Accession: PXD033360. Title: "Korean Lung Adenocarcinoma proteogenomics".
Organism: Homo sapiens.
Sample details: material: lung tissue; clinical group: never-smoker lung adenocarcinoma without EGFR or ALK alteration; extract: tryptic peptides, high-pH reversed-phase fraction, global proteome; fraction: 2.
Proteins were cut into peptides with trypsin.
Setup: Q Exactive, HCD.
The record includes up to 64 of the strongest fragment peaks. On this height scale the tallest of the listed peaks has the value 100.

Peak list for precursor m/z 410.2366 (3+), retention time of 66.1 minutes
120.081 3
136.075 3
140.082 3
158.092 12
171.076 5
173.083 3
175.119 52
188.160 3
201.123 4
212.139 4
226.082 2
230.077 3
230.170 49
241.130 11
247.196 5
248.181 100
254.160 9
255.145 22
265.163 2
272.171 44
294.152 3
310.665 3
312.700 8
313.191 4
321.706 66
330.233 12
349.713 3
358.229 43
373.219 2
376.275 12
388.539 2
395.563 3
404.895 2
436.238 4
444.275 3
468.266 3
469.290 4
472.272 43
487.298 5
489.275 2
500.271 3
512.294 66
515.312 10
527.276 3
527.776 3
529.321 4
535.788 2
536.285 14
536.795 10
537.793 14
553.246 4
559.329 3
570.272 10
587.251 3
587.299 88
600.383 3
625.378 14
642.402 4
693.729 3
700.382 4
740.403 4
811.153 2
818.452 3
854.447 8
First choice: [TMT6plex]-QNDLTRPR
Assignment confidence: 0.99
Mods: a TMT 6/10/11-plex tag on the N-terminus | Monoisotopic mass: 1227.6887 Da | Mass error: -0.6 ppm | Protein: AFG1-like ATPase (AFG1L, Q8WV93) | Location: 318-325 | Protein's organism: Homo sapiens | Observed mass: 1227.688 Da | Order not fixed by the main ion series: T5-R6
Ion assignments:
ion	m/z
y1 +R	175.119
y2 +P	272.171
y4 +TR	529.321
y4(2+)	265.163
y5 +L	642.402
y5(2+)	321.706
y7(2+) +ND	436.238
b1 +[TMT6plex]-Q	358.229
b2 +N	472.272
b3 +D	587.299
b4 +L	700.382
y1-NH3	158.092
y2-H2O	254.160
y2-NH3	255.145
y4-NH3	512.294
y5-NH3	625.378
y5-H2O(2+)	312.700
y5-NH3(2+)	313.191
y6-NH3	740.403
y7-NH3	854.447
b3-NH3	570.272
a1	330.233
a2	444.275
internal-ND	230.077
cleaved tag	230.170